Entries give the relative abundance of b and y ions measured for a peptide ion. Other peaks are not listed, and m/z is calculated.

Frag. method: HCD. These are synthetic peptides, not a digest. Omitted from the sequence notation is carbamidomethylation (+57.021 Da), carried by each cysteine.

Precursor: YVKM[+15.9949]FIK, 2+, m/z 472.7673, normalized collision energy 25
(147.113 290) (y1), (260.197 50) (y2)
(263.139 260) (b2), (341.701 150) (y5++)
(391.234 230) (b3), (407.265 50) (y3)
(554.301 160) (y4), (682.396 1000) (y5)
(685.338 70) (b5), (781.464 180) (y6)
(798.422 150) (b6)

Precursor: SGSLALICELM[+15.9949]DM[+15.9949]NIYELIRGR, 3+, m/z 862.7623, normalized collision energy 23
(232.093 90) (b3), (345.177 50) (b4)
(416.214 240) (b5), (453.761 20) (y7++)
(529.298 230) (b6), (640.843 30) (y10++)
(642.382 160) (b7), (698.356 50) (y11++)
(771.874 70) (y12++), (802.413 30) (b8)
(828.416 100) (y13++), (892.937 140) (y14++)
(972.952 1000) (y15++), (1029.495 970) (y16++)
(1086.036 670) (y17++), (1121.555 490) (y18++)
(1178.097 40) (y19++), (1221.613 20) (y20++)

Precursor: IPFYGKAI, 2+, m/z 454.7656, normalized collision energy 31
(132.102 120) (y1), (203.139 100) (y2)
(211.144 120) (b2), (331.234 90) (y3)
(358.213 30) (b3), (388.255 220) (y4)
(389.218 20) (b7++), (398.224 1000) (y7++)
(521.276 10) (b4), (551.319 440) (y5)
(698.387 350) (y6), (706.392 10) (b6)
(777.429 30) (b7), (795.440 230) (y7)

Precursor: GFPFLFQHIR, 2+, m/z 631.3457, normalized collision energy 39
(175.119 250) (y1), (205.097 50) (b2)
(288.203 110) (y2), (302.150 50) (b3)
(350.698 50) (y5++), (407.240 70) (y6++)
(425.262 200) (y3), (449.218 10) (b4)
(480.774 70) (y7++), (529.301 150) (y8++)
(553.320 290) (y4), (700.389 980) (y5)
(813.473 1000) (y6), (960.541 750) (y7)
(1057.594 510) (y8)